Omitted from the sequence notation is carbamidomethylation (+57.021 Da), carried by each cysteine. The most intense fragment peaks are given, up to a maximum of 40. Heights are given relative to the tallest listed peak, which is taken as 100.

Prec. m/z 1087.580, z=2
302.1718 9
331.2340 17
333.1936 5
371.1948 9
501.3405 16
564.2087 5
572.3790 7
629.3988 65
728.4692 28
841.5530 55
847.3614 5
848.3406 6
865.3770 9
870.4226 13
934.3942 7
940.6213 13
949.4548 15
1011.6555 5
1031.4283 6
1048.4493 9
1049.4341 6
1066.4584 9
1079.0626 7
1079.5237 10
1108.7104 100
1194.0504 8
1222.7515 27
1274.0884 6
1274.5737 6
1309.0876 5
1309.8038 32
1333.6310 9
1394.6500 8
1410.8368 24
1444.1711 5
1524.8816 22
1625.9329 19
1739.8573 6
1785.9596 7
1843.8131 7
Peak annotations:
y3 +LAK: 331.23
y5 +GI: 501.34
y6 +A: 572.38
y7 +G: 629.40
y8 +V: 728.47
y9 +L: 841.55
y10 +V: 940.62
y11 +A: 1011.66
y12 +P: 1108.71
y13 +N: 1222.75
y14 +S: 1309.80
y15 +T: 1410.84
y16 +N: 1524.88
y17 +T: 1625.93
y18 +C: 1785.96
b3 +SIT: 302.17
b8: 865.38
b10 +SN: 1066.46
b4-H2O: 371.19
b8-H2O: 847.36
b8-NH3: 848.34
b9-H2O: 934.39
b10-H2O: 1048.45
b10-NH3: 1049.43
p-NH3^2+: 1079.06
Match: SITSCTNTSNPAVLVGAGILAK
Conf.: 0.99
Modified residues: only the fixed ones
Formula: C92H160N26O32S
Theoretical neutral mass: 2173.1413 Da
Bond coverage: 16 of 21
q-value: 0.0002
Termini: one end was not made by the enzyme
Order not shown by the fragments: S1-T3, G18-I19, L20-K22

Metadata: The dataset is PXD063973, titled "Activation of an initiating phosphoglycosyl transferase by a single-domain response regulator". This one is from Myxococcus xanthus DK 1622. Experimental condition: strain: DK1622 background; material: cells. The protein sample was treated with trypsin for digestion. Setup: Orbitrap Exploris 480, HCD.